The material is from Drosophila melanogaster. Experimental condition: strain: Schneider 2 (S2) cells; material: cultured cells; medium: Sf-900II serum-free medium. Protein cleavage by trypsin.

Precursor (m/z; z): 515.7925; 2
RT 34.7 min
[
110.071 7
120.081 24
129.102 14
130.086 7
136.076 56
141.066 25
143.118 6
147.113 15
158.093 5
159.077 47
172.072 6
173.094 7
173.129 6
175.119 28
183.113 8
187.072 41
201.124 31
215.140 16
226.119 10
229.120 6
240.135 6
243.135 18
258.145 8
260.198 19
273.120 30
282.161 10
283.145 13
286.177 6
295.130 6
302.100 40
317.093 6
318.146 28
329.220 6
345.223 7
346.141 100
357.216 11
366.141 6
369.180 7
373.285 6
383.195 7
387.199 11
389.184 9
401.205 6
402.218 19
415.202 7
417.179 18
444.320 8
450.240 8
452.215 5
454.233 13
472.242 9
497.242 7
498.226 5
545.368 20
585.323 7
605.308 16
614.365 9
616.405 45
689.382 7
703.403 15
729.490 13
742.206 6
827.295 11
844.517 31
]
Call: GEDLATAILK [almost certain]
PTMs: none
Formula: C45H79N11O16
Monoisotopic mass: 1029.5706 Da
Mass error: -0.2 ppm
Explained intensity: 32%
Backbone bonds with an ion: 8 of 9
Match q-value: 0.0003
Protein: Transitional endoplasmic reticulum ATPase TER94 (TER94, Q7KN62)
Protein positions: 6-15
Species: Drosophila melanogaster
Ion assignments:
129.102	y1-H2O
130.086	y1-NH3
147.113	y1
159.077	a2
187.072	b2
260.198	y2
286.177	int(LAT)
302.100	b3
357.216	int(LATA)
373.285	y3
401.205	int(DLAT)
444.320	y4
545.368	y5
616.405	y6
729.490	y7
844.517	y8